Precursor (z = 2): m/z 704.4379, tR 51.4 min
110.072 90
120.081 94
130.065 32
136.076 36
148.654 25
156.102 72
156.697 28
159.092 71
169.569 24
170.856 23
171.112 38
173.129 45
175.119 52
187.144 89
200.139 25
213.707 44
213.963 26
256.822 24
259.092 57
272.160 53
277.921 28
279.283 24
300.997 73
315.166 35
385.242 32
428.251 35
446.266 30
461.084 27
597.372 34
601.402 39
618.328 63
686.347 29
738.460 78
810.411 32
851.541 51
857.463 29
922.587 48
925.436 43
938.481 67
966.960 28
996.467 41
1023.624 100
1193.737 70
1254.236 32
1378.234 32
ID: TLGITALHIK[Lactyl]LR (confidence 90%)
Modifications: lactylation on K10
Theoretical neutral mass: 1406.8609 Da
Mass error: +0.2 ppm
Matched intensity: 36%
Backbone bonds with an ion: 8 of 11
Measured neutral mass: 1406.861 Da
Explained peaks: 110.072 immonium H; 175.119 y1; 187.144 a2; 272.160 b3; 385.242 b4; 597.372 y10(2+); 601.402 y4; 738.460 y5; 851.541 y6; 922.587 y7; 1023.624 y8; 1193.737 y10

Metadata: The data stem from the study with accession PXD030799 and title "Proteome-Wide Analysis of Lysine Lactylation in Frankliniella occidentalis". The origin of the sample is Frankliniella sp. BIOUG14947-G11. Sample details: material: whole insect; extract: anti-lactyllysine immunoaffinity enrichment. Cleaved with trypsin. MS instrument: Q Exactive HF | fragmentation: HCD.